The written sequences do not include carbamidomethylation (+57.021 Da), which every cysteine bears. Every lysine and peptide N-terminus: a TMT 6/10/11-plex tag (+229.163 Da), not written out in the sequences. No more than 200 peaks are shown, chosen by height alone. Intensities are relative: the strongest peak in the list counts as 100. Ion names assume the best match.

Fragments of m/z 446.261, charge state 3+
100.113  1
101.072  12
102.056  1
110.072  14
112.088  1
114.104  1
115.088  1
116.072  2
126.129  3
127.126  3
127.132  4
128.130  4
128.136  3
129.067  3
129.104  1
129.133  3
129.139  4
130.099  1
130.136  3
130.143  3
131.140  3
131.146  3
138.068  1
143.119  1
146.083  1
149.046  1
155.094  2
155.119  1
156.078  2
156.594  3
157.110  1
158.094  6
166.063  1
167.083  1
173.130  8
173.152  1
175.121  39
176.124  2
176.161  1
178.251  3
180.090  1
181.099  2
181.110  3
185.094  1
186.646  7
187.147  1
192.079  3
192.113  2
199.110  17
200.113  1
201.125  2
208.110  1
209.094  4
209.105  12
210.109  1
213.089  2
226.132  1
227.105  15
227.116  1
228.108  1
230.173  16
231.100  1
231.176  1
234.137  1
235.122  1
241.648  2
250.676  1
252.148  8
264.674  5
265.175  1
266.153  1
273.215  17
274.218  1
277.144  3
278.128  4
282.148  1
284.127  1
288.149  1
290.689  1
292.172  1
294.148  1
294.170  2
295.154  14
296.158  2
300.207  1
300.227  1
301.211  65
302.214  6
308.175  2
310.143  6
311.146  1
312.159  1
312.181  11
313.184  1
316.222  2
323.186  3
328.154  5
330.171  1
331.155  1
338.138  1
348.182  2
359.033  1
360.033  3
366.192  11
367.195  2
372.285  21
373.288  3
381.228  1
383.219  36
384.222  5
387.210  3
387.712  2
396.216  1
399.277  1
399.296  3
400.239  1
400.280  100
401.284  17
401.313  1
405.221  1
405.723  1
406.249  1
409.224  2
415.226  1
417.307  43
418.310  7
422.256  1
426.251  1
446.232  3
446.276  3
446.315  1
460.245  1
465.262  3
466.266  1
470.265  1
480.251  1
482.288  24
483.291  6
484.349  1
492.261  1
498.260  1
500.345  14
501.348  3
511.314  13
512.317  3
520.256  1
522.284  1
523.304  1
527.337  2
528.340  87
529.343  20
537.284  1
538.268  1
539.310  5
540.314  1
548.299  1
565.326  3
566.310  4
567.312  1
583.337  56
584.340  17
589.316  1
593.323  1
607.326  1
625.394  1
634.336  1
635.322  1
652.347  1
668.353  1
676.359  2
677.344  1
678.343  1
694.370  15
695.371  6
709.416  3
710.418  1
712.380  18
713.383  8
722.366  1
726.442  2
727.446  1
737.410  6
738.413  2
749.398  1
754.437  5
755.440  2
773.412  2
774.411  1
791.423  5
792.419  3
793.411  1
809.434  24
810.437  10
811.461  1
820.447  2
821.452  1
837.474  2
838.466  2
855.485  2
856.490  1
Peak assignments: 175.12 (y1), 312.18 (y2), 156.59 (y2++), 383.22 (y3), 192.11 (y3++), 482.29 (y4), 241.65 (y4++), 583.34 (y5), 292.17 (y5++), 712.38 (y6), 809.43 (y7), 405.22 (y7++), 301.21 (b1), 400.28 (b2), 528.34 (b3), 625.39 (b4), 754.44 (b5), 855.49 (b6), 157.11 (y1-H2O), 158.09 (y1-NH3), 294.17 (y2-H2O), 295.15 (y2-NH3), 366.19 (y3-NH3), 465.26 (y4-NH3), 565.33 (y5-H2O), 566.31 (y5-NH3), 694.37 (y6-H2O), 348.18 (y6-NH3++), 791.42 (y7-H2O), 396.22 (y7-H2O++), 460.25 (y8-H2O++), 511.31 (b3-NH3), 737.41 (b5-NH3), 837.47 (b6-H2O), 838.47 (b6-NH3), 273.22 (a1), 372.29 (a2), 500.35 (a3), 726.44 (a5), 173.13 (internal TV-CO), 181.11 (internal AH-CO), 199.11 (internal PE-CO), 201.13 (internal TV), 209.09 (internal PE-H2O), 209.11 (internal AH), 213.09 (internal ET-H2O), 227.11 (internal PE), 231.10 (internal ET), 308.18 (internal VAH), 310.14 (internal PET-H2O), 312.16 (internal ETV-H2O), 328.15 (internal PET), 330.17 (internal ETV), 409.22 (internal TVAH), 498.26 (internal PETVA), 635.32 (internal PETVAH), 101.07 (immonium Q), 102.06 (immonium E), 110.07 (immonium H), 112.09 (immonium R-NH3), 230.17 (whole tag), 126.13 (tag reporter), 127.13 (tag reporter), 127.13 (tag reporter), 128.13 (tag reporter), 128.14 (tag reporter), 129.13 (tag reporter), 129.14 (tag reporter), 130.14 (tag reporter), 130.14 (tag reporter), 131.14 (tag reporter), 131.15 (tag reporter), 176.12 (y1 isotope), 200.11 (internal PE-CO isotope), 210.11 (internal AH isotope), 228.11 (internal PE isotope), 231.18 (whole tag isotope), 274.22 (a1 isotope), 296.16 (y2-NH3 isotope), 302.21 (b1 isotope), 311.15 (internal PET-H2O isotope), 313.18 (y2 isotope), 367.20 (y3-NH3 isotope), 373.29 (a2 isotope), 384.22 (y3 isotope), 401.28 (b2 isotope), 405.72 (y7++ isotope), 466.27 (y4-NH3 isotope), 483.29 (y4 isotope), 501.35 (a3 isotope), 512.32 (b3-NH3 isotope), 529.34 (b3 isotope), 567.31 (y5-NH3 isotope), 584.34 (y5 isotope), 695.37 (y6-H2O isotope), 713.38 (y6 isotope), 727.45 (a5 isotope), 738.41 (b5-NH3 isotope), 755.44 (b5 isotope), 792.42 (y7-H2O isotope), 810.44 (y7 isotope), 856.49 (b6 isotope)
Peptide candidates:
#1 AVQPETVAHR - high, 99%
Monoisotopic mass: 1335.7462 Da | Share of listed intensity explained: 82% | Bonds covered: 9 of 9 | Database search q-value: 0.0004 | Protein match: Putative regulatory protein Dhaf_3895 (Dhaf_3895, B8FSC3) | Observed mass: 1335.761 Da | Stretches of unproven order: none

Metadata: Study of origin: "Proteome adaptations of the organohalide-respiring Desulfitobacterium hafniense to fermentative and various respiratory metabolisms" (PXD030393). In terms of species, the sample is from Desulfitobacterium hafniense DCB-2. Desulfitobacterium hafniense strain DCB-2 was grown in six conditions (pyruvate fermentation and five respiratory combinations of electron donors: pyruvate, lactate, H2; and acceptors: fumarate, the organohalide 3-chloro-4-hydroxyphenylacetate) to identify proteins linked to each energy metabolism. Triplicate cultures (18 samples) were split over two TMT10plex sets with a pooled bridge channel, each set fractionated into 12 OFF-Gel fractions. The sample: strain: DCB-2; material: cells; extract: OFF-Gel peptide fraction; fraction: 10. The peptides come from proteins digested with trypsin. Setup: Orbitrap Fusion Lumos, HCD.